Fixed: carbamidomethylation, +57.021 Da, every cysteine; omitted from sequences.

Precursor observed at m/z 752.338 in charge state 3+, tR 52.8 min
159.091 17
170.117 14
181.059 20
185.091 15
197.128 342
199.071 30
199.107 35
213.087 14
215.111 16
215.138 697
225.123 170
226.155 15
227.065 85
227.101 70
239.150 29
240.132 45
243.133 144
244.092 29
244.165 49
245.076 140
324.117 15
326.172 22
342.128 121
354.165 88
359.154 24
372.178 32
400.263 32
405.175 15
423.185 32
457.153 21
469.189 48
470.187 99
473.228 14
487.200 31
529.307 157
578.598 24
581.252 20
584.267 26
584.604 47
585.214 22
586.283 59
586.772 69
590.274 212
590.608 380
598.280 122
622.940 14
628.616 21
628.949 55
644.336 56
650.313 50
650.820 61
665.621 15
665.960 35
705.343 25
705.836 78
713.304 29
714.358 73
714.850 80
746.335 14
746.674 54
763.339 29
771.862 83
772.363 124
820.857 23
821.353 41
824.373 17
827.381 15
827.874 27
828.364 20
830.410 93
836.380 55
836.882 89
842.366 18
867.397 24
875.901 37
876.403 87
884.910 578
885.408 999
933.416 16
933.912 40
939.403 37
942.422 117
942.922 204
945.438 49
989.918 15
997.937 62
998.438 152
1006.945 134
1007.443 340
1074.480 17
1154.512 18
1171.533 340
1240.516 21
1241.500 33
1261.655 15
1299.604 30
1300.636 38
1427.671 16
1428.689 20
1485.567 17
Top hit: EIEDPEDQKPEDWDERPK 99%
Modifications: none
Molecular formula: C96H143N25O38
Matched intensity: 72%
Source protein: Calnexin (H671_7g18220, A0A061I3K8)
Species: Cricetulus griseus
Marked peaks: y14^2+ isotope 885.41 | a2 215.14 | y14^2+ 884.91 | y9 1171.53 | y15^2+ isotope 942.92 | b2-H2O 225.12 | y4 529.31 | y16-NH3^2+ 998.44 | b2 243.13 | internal ED 245.08 | y16^2+ 1006.95 | y12^2+ isotope 772.36 | internal PEDQK 598.28 | internal EDP 342.13 | y15^2+ 942.42 | internal PEDQ 470.19 | y6 830.41 | y13^2+ isotope 836.88 | b3-H2O 354.17 | y14-NH3^2+ 876.40 | internal ED-H2O 227.07 | y12^2+ 771.86 | y11-NH3^2+ 705.84 | y11^2+ 714.36 | internal PE 227.10 | y16-H2O^2+ 997.94 | y10^2+ isotope 650.82 | y5 644.34 | y13^2+ 836.38 | precursor-NH3^3+ 746.67 | y10^2+ 650.31 | y7 945.44 | y2 244.17 | b4-H2O 469.19 | y15-NH3^2+ 933.91 | y14-H2O^2+ 875.90 | internal PE-CO 199.11 | y3 400.26 | b3 372.18 | b4 487.20 | y12-NH3^2+ 763.34 | internal DQ 244.09 | b6 713.30 | y13-NH3^2+ 827.87 | y11-H2O^2+ 705.34 | internal DPED 457.15 | y15^3+ 628.62 | y9-NH3 1154.51 | immonium W 159.09 | y8 1074.48 | y15-H2O^2+ 933.42 | y11 1427.67 | internal EDP-H2O 324.12 | internal DP-CO 185.09 | y13-H2O^2+ 827.38 | y2-H2O 226.16 | precursor-H2O^3+ 746.34 | internal DP 213.09 | y7^2+ 473.23

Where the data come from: Derived from Cricetulus griseus. Recorded for this sample: strain: CHO-K1 (monoclonal antibody producing); material: cells; medium: SFM-II; treatment: temperature shift to 31 °C. Proteins were subjected to digestion with trypsin. Peptides were fragmented with HCD and the spectra were recorded on Orbitrap Eclipse.